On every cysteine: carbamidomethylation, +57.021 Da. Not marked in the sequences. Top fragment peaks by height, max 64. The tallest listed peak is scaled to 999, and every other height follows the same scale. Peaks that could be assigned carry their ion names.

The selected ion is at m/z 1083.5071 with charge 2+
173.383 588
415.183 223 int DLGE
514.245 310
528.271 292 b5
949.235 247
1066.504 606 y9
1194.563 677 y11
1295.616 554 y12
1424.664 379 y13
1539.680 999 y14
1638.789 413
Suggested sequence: LDLGEVDETGASFEENAELK (probable, 90%)
Matched intensity: 71%
Bond coverage: 6 of 19
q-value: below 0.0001
Protein match: dITP/XTP pyrophosphatase (FEAC_12250, A0A0D8FUX7)
Protein's organism: Ferrimicrobium acidiphilum
Measured neutral mass: 2165.000 Da
Order not fixed by the main ion series: L1-E5, G10-A11, S12-K20

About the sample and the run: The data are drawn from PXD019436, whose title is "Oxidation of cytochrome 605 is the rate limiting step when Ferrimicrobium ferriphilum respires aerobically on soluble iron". This one is from Ferrimicrobium acidiphilum DSM 19497. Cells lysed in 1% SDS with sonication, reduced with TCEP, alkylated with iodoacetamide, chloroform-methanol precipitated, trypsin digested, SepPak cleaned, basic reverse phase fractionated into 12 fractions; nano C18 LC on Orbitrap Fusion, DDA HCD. Experimental condition: strain: DSM 19497; material: cells. The proteins underwent trypsin digestion. The fragmentation method was HCD, and the measurements were made on Orbitrap Fusion.